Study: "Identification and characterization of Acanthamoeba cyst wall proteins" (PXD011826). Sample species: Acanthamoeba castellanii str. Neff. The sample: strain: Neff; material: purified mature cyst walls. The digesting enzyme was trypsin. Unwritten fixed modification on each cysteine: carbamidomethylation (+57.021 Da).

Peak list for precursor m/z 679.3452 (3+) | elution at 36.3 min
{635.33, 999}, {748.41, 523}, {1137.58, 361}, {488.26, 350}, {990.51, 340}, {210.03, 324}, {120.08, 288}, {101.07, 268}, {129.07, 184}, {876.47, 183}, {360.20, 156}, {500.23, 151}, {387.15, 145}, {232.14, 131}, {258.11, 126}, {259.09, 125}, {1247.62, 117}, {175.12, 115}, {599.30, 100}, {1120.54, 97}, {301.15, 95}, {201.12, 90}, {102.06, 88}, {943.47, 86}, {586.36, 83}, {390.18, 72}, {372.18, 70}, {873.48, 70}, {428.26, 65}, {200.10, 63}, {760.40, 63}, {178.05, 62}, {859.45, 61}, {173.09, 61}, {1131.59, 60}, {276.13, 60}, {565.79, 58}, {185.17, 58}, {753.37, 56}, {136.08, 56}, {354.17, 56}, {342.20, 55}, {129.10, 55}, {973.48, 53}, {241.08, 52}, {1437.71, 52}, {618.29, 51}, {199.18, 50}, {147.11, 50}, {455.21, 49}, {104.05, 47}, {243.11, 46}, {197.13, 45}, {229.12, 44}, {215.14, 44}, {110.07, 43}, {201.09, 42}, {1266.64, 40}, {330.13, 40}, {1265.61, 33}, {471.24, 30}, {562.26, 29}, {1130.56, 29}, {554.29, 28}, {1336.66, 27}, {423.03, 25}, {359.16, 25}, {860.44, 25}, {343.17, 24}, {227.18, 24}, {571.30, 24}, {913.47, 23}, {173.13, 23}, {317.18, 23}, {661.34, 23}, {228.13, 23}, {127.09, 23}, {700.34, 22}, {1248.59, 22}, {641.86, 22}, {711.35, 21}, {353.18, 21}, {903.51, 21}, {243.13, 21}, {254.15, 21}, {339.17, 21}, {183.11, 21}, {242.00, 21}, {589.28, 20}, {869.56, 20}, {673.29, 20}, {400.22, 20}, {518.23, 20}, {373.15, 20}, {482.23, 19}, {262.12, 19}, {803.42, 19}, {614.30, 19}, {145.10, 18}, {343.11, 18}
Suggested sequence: GAEELVTAQFNQLFQQGR, probability 99%
Modified residues: none
Calculated mass: 2035.0123 Da
Error: +0.7 ppm
Intensity explained: 75%
Backbone bonds with an ion: 15 of 17
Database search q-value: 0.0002
Protein: Clathrin heavy chain (ACA1_167070, L8H0U7)
Taxon: Acanthamoeba castellanii
Neutral mass: 2035.014 Da
Order not fixed by the main ion series: G1-A2, A8-Q9
Ions assigned:
- a2, 101.07
- immonium E, 102.06
- immonium F, 120.08
- b2, 129.07
- int. TA-CO, 145.10
- int. TA, 173.09
- int. VT-CO, 173.13
- y1, 175.12
- int. VT-H2O, 183.11
- int. AQ, 200.10
- int. AE, 201.09
- int. VT, 201.12
- int. EL-CO, 215.14
- y2, 232.14
- int. EE-H2O, 241.08
- int. NQ, 243.11
- int. EL, 243.13
- b3, 258.11
- int. EE, 259.09
- int. FN, 262.12
- int. QF, 276.13
- int. TAQ, 301.15
- int. AEE, 330.13
- int. ELV, 342.20
- y3-NH3, 343.17
- int. EEL-H2O, 354.17
- a4, 359.16
- y3, 360.20
- int. EEL, 372.18
- b4, 387.15
- int. QFN, 390.18
- int. VTAQ, 400.22
- y4-NH3, 471.24
- b5-H2O, 482.23
- y4, 488.26
- b5, 500.23
- int. QFNQ, 518.23
- a6, 571.30
- b6, 599.30
- y5-NH3, 618.29
- y5, 635.33
- b7, 700.34
- y6, 748.41
- b8-H2O, 753.37
- y13-NH3 2+, 760.40
- y7-NH3, 859.45
- y7, 876.47
- y8-NH3, 973.48
- y8, 990.51
- y9-NH3, 1120.54
- y9, 1137.58
- y11, 1336.66
- y12, 1437.71